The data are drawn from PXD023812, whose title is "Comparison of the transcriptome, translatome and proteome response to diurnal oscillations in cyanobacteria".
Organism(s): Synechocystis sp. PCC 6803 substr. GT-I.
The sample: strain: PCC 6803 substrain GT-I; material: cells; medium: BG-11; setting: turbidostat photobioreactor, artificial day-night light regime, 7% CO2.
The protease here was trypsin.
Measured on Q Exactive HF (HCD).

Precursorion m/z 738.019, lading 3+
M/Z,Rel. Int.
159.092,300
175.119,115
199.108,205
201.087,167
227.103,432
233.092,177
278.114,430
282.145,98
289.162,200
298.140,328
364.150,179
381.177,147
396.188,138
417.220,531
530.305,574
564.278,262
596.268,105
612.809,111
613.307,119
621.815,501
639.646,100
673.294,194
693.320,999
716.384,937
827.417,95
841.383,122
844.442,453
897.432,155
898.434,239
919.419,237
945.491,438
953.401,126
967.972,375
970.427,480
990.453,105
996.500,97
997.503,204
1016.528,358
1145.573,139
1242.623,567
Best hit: YNPPSGGPAEPEATQWIQNR, probability 99%
Formula: C97H142N28O32
Theoretical neutral mass: 2211.0345 Da
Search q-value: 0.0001
Source protein: Phosphoglucomutase (pgm, P74643)
Protein's organism: Synechocystis sp.
Order not fixed by the main ion series: Y1-N2, P3-G7, P8-A9
Assignments:
W immonium	159.092
y1	175.119
EP-CO internal	199.108
AE internal	201.087
EP internal	227.103
b2	278.114
PPS internal	282.145
y2	289.162
PAE internal	298.140
NPPS internal	396.188
y3	417.220
y4	530.305
y9-H2O^2	564.278
y10-H2O^2	612.809
y10-NH3^2	613.307
y10^2	621.815
b7	673.294
y5	716.384
b9	841.383
y6	844.442
y7	945.491
b10-NH3	953.401
y18^2	967.972
b10	970.427
y8	1016.528
y9	1145.573
y10	1242.623